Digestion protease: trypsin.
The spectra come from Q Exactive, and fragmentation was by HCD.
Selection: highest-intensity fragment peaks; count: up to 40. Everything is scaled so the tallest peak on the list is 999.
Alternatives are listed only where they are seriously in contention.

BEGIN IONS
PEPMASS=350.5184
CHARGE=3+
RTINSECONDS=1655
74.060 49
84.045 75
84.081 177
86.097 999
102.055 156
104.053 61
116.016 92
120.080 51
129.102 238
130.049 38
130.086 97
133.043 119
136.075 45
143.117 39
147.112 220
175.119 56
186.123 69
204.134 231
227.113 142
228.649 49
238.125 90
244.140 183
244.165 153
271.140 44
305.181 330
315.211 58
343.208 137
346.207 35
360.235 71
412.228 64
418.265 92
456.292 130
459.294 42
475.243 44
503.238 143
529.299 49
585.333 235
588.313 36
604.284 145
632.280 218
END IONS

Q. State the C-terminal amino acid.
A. Lysine (K)

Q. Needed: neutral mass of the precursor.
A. Multiplying (m/z − 1.00728) by 3 gives a neutral mass of 1048.533 Da.

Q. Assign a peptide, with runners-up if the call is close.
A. SRVC(cam)ELTGK
Estimated probability: 99%

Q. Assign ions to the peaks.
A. 74.060 = y1++; 84.045 = Imm-E-H2O; 84.081 = Imm-K-NH3; 86.097 = Imm-L/I; 102.055 = Imm-E; 129.102 = y1-H2O; 130.086 = y1-NH3; 133.043 = Imm-C(cam); 147.112 = y1; 186.123 = y2-H2O; 204.134 = y2; 227.113 = b2-NH3; 244.140 = b2; 305.181 = y3; 315.211 = a3; 343.208 = b3; 418.265 = y4; 475.243 = a4; 503.238 = b4; 529.299 = y5-H2O; 604.284 = a5; 632.280 = b5

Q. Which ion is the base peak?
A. m/z 86.097, ion Imm-L/I, the immonium ion of leucine or isoleucine.